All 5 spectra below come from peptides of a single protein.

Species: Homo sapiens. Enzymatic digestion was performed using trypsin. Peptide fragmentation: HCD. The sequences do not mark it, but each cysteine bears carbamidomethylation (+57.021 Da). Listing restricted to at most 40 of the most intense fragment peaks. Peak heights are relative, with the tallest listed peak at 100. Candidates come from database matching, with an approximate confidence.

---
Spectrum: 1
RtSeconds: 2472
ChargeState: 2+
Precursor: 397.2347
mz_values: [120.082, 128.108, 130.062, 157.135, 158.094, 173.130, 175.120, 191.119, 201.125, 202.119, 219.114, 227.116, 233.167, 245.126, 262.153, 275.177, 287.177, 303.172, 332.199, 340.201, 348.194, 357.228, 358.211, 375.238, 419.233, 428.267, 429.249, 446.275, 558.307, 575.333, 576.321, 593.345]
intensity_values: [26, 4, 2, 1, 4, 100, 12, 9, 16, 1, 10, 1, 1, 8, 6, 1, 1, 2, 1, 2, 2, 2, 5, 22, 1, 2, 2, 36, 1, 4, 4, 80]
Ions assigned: 175.12 is y1 | 262.15 is y2 | 375.24 is y3 | 446.28 is y4 | 593.35 is y5 | 201.13 is b2 | 348.19 is b3 | 419.23 is b4 | 158.09 is y1-NH3 | 245.13 is y2-NH3 | 357.23 is y3-H2O | 358.21 is y3-NH3 | 428.27 is y4-H2O | 429.25 is y4-NH3 | 575.33 is y5-H2O | 576.32 is y5-NH3 | 173.13 is a2 | 191.12 is internal FA-CO | 219.11 is internal FA | 332.20 is internal LFA | 120.08 is immonium F
Assignment: SLFALSR, 99%

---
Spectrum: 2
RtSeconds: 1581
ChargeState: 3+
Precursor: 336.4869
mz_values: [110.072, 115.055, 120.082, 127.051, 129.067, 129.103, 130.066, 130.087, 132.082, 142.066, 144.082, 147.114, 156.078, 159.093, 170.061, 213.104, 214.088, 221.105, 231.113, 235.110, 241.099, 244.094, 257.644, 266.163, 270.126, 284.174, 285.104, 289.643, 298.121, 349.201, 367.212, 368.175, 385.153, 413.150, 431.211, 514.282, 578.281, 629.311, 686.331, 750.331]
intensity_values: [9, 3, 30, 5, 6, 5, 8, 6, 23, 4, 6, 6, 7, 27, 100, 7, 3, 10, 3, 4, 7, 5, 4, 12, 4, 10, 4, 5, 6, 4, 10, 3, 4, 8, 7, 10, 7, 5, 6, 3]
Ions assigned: 147.11 is y1 | 284.17 is y2 | 431.21 is y3 | 578.28 is y4 | 289.64 is y4++ | 750.33 is y6 | 129.10 is y1-H2O | 130.09 is y1-NH3 | 266.16 is y2-H2O | 367.21 is y3-CH4SO | 514.28 is y4-CH4SO | 257.64 is y4-CH4SO++ | 629.31 is y5-CH4SO | 686.33 is y6-CH4SO | 244.09 is internal AGD | 110.07 is immonium H | 120.08 is immonium F | 159.09 is immonium W
Assignment: WAGDFM[+15.9949]HK, 99%

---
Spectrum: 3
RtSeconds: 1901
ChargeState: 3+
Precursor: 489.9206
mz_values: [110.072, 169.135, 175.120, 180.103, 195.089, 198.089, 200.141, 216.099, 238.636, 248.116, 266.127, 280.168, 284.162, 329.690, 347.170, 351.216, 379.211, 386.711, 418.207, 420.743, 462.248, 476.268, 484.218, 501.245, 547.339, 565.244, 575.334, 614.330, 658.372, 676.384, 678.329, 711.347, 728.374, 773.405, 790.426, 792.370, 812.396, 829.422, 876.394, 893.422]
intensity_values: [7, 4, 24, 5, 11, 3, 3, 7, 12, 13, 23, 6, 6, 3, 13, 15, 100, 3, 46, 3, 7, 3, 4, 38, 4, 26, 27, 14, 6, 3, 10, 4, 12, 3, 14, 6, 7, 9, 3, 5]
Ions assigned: 175.12 is y1 | 347.17 is y3 | 418.21 is y4 | 565.24 is y5 | 678.33 is y6 | 792.37 is y7 | 893.42 is y8 | 195.09 is b2 | 266.13 is b3 | 379.21 is b4 | 476.27 is b5 | 238.64 is b5++ | 575.33 is b6 | 676.38 is b7 | 790.43 is b8 | 501.25 is y5-CH4SO | 614.33 is y6-CH4SO | 728.37 is y7-CH4SO | 829.42 is y8-CH4SO | 876.39 is y8-NH3 | 248.12 is b3-H2O | 658.37 is b7-H2O | 329.69 is b7-H2O++ | 773.41 is b8-NH3 | 386.71 is b8-H2O++ | 351.22 is a4 | 547.34 is a6 | 198.09 is internal TN-H2O | 216.10 is internal TN | 110.07 is immonium H
Assignment: HGAIPVTNLM[+15.9949]AGDR, 99%

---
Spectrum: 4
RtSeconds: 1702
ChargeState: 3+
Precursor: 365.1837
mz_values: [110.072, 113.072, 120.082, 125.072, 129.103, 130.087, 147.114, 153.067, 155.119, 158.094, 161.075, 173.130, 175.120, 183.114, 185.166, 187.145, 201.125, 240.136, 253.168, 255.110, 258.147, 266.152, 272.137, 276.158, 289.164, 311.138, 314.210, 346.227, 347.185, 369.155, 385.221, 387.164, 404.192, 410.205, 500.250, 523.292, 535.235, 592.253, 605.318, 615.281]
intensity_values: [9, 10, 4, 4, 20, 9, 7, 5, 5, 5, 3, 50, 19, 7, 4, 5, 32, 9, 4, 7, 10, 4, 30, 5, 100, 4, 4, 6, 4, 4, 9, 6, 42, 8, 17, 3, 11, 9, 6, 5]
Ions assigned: 175.12 is y1 | 289.16 is y2 | 404.19 is y3 | 535.24 is y4 | 592.25 is y5 | 201.13 is b2 | 314.21 is b3 | 158.09 is y1-NH3 | 272.14 is y2-NH3 | 387.16 is y3-NH3 | 183.11 is b2-H2O | 173.13 is a2
Assignment: TVLSTGMDNR, 99%

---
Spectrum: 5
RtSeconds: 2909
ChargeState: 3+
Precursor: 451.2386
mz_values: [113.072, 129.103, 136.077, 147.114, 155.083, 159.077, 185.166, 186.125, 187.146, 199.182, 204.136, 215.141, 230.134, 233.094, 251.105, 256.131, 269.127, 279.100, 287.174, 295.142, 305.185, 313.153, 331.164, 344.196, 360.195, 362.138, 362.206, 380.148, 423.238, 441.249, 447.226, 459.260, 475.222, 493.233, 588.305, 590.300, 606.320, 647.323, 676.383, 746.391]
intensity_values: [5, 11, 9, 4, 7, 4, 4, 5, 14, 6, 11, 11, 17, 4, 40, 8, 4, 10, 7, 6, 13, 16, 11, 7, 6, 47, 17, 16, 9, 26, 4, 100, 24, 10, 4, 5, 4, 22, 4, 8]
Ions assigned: 147.11 is y1 | 204.14 is y2 | 305.19 is y3 | 362.21 is y4 | 459.26 is y5 | 230.13 is y5++ | 590.30 is y6 | 647.32 is y7 | 746.39 is y8 | 279.10 is b2 | 380.15 is b3 | 493.23 is b4 | 606.32 is b5 | 129.10 is y1-H2O | 186.13 is y2-H2O | 287.17 is y3-H2O | 344.20 is y4-H2O | 441.25 is y5-H2O | 362.14 is b3-H2O | 475.22 is b4-H2O | 588.31 is b5-H2O | 251.11 is a2 | 155.08 is internal PG | 159.08 is internal GT | 187.15 is internal TL-CO | 215.14 is internal TL | 256.13 is internal PGT | 313.15 is internal PGTG | 136.08 is immonium Y
Assignment: DYTLIVGMPGTGK, 99%

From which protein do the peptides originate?
DNA replication ATP-dependent helicase/nuclease DNA2 (DNA2, P51530).

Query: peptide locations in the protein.
TVLSTGMDNR (37-46), WAGDFMHK (220-227), HGAIPVTNLMAGDR (504-517), SLFALSR (526-532), DYTLIVGMPGTGK (642-654).

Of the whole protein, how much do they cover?
The coverage comes to 52 of 1060 residues, or 5%.